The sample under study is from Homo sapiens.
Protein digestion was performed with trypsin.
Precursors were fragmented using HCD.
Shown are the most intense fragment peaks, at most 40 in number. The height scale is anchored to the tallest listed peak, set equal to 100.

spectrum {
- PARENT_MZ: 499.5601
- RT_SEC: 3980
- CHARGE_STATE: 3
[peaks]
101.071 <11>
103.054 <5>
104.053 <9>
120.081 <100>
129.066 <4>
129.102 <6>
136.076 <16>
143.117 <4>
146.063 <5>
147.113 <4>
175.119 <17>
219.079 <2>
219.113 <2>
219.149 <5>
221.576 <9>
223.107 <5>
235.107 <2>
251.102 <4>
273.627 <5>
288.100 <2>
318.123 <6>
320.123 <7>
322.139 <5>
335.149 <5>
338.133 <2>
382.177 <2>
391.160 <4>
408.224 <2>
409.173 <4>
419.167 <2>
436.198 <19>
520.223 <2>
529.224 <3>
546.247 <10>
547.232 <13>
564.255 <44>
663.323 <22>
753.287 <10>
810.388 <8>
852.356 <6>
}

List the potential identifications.
MSSYAFFVQTC(cam)R
How sure: probable

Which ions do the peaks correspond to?
m/z 120.081: Imm-F
m/z 564.255: y4
m/z 663.323: y5
m/z 436.198: y3
m/z 175.119: y1
m/z 136.076: Imm-Y
m/z 547.232: y4-NH3
m/z 101.071: Imm-Q
m/z 546.247: y4-H2O
m/z 104.053: Imm-M
m/z 810.388: y6
m/z 320.123: internal SSY-H2O
m/z 318.123: y2-NH3
m/z 335.149: y2
m/z 223.107: internal SY-CO
m/z 273.627: y4-H2O^2
m/z 322.139: internal SYA
m/z 409.173: internal SSYA
m/z 251.102: internal SY
m/z 382.177: internal YAF
m/z 235.107: internal YA
m/z 338.133: internal SSY
m/z 288.100: b3-H2O
m/z 419.167: y3-NH3
m/z 219.079: b2
m/z 219.113: internal AF

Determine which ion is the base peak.
You are looking at Imm-F at m/z 120.081, which corresponds to the immonium ion of phenylalanine.

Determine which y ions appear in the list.
y1, y2, y3, y4, y5 and y6.

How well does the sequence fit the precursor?
With a calculated m/z of 499.5602, the error comes to -0.2 ppm.

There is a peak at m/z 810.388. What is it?
m/z: 810.388 | Ion: y6 | Description: the last 6 residues (FVQTCR), charge 1+